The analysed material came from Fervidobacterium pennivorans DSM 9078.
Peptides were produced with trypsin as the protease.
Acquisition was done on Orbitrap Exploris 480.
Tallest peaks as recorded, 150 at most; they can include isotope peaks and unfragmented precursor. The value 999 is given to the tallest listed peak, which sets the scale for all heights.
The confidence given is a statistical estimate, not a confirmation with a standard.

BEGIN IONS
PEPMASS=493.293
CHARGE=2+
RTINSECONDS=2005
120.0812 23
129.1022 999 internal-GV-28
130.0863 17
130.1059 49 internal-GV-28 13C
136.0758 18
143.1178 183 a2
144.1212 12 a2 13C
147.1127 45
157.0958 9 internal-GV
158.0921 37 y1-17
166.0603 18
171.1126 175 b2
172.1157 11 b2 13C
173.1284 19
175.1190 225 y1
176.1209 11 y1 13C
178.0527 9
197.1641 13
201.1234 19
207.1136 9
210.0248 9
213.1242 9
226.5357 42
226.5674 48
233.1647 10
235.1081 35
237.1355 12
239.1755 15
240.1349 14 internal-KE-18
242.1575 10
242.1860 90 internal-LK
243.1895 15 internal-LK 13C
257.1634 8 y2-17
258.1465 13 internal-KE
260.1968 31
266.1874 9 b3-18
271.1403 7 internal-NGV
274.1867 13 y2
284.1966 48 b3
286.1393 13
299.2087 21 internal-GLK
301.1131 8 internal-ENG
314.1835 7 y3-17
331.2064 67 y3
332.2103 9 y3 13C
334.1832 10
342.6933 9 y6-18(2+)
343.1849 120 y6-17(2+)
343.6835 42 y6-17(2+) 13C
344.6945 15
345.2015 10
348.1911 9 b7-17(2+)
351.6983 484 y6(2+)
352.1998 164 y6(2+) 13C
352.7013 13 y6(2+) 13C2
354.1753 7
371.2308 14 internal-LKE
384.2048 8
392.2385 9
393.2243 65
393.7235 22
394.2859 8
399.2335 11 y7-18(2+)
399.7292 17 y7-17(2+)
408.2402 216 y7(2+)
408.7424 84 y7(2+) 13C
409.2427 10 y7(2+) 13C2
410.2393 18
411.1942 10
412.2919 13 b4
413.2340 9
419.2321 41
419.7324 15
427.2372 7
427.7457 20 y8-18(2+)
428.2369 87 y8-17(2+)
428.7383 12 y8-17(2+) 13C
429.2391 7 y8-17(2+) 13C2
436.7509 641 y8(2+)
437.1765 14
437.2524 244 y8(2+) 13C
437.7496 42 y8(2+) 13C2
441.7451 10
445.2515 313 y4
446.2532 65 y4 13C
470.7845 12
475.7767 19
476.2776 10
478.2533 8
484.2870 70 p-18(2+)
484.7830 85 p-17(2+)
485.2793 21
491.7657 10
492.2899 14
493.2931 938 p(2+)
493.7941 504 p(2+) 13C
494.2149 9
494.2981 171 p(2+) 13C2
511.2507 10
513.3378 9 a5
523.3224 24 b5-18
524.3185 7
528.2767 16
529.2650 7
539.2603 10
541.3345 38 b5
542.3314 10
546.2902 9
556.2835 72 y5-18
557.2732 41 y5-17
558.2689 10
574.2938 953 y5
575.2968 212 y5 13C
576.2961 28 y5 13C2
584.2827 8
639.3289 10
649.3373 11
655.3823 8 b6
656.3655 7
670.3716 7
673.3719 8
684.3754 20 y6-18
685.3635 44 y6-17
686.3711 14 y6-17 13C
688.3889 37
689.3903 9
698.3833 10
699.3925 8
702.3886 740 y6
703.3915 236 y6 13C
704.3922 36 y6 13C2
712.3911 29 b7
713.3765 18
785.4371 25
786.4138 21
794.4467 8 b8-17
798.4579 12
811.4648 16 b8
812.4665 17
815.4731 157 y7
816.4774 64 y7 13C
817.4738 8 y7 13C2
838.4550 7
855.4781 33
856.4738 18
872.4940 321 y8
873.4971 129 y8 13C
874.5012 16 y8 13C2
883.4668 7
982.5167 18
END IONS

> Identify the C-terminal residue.
R = arginine.

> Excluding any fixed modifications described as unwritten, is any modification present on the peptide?
Negative.

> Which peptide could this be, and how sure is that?
LGLKENGVR (confidence 99%)

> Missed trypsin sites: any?
No cut occurred after K4, so the count is 1.

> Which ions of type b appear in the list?
b2, b3, b4, b5, b6, b7 and b8.

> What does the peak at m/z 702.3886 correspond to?
m/z: 702.3886 | Ion: y6 | Description: the last 6 residues (KENGVR), charge 1+

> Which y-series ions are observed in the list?
y1, y2, y3, y4, y5, y6, y7 and y8.